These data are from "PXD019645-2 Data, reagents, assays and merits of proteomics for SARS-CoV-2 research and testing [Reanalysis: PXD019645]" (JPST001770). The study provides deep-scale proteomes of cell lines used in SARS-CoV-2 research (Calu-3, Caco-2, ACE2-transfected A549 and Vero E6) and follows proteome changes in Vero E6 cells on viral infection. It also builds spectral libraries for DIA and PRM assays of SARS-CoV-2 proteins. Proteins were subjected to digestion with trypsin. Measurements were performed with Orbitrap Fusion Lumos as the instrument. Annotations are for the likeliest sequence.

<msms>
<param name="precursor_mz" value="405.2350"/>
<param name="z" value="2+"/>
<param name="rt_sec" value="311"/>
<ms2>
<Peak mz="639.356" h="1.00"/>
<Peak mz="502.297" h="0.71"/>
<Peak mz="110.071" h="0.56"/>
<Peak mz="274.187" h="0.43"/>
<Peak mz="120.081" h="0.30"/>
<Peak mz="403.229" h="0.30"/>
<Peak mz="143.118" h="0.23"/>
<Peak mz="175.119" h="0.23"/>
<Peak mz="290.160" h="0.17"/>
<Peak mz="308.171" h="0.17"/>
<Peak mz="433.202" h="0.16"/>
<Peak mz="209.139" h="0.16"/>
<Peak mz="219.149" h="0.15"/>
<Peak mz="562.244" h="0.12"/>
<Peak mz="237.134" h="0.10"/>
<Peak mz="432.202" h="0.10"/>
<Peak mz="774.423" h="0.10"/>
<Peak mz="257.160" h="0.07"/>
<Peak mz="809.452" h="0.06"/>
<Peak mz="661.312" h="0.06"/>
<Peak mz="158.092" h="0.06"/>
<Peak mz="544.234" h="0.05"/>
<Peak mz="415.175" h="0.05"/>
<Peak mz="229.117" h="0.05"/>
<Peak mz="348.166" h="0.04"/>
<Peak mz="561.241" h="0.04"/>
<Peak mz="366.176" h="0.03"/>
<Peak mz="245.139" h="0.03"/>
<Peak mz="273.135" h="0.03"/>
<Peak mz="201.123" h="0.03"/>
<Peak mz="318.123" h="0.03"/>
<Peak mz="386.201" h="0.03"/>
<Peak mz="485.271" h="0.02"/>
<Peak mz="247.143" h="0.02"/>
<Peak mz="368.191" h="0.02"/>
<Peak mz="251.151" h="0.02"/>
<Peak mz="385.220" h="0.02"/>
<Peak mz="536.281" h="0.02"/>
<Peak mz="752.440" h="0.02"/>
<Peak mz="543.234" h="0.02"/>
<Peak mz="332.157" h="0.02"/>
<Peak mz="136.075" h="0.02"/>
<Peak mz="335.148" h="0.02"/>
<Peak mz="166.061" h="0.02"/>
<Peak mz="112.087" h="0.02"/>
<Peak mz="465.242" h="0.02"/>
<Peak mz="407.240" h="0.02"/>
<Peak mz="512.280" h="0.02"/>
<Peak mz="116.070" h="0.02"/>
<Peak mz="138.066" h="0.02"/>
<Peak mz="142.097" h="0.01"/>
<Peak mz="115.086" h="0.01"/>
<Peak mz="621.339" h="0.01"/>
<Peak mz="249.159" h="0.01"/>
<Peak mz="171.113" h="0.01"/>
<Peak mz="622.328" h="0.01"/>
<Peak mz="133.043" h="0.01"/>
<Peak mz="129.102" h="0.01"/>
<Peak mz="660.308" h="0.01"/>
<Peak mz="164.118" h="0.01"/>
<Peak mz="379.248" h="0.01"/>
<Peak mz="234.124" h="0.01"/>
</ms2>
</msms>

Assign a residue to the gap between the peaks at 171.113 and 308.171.
Measured gap 137.058 versus residue mass 137.059: a match to histidine (H).

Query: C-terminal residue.
Arginine, symbol R.

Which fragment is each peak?
175.119 y1, 274.187 y2, 403.229 y3, 502.297 y4, 639.356 y5, 752.440 y6, 171.113 b2, 308.171 b3, 407.240 b4, 536.281 b5, 158.092 y1-NH3, 257.160 y2-NH3, 385.220 y3-H2O, 386.201 y3-NH3, 485.271 y4-NH3, 622.328 y5-NH3, 290.160 b3-H2O, 143.118 a2, 201.123 VE-CO internal, 209.139 HV-CO internal, 229.117 VE internal, 237.134 HV internal, 251.151 LH internal, 348.166 HVE-H2O internal, 366.176 HVE internal, 465.242 HVEV internal, 110.071 imm. H, 112.087 imm. R-NH3

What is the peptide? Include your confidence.
GLHVEVR
Confidence: strong
Alternative assignments: GIHVEVR, very weak

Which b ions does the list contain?
b2, b3, b4 and b5.

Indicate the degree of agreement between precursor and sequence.
The error is -0.1 ppm, given a calculated m/z of 405.2350.

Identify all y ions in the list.
y1, y2, y3, y4, y5 and y6.

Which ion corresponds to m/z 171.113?
The peak at m/z 171.113 is assigned to b2, which represents the first 2 residues (GL), charge 1+.